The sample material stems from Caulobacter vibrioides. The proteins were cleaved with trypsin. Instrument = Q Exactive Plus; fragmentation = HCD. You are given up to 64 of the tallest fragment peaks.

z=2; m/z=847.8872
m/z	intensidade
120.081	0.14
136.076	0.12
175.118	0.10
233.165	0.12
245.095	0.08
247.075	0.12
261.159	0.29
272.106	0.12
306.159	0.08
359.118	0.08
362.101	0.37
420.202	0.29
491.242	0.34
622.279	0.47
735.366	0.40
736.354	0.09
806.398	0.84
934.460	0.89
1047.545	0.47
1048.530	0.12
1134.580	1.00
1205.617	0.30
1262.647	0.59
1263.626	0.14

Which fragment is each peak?
175.118 y1 +R, 420.202 y4 +GMG, 491.242 y5 +A, 622.279 y6 +M, 735.366 y7 +I, 806.398 y8 +A, 934.460 y9 +Q, 1047.545 y10 +L, 1134.580 y11 +S, 1205.617 y12 +A, 1262.647 y13 +G, 247.075 b2 +MD, 362.101 b3 +D, 359.118 internal DDAG

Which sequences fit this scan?
MDDAGASLQAIMAGMGR
Certainty: 0.99

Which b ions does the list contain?
b2 and b3.

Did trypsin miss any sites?
No missed cleavages.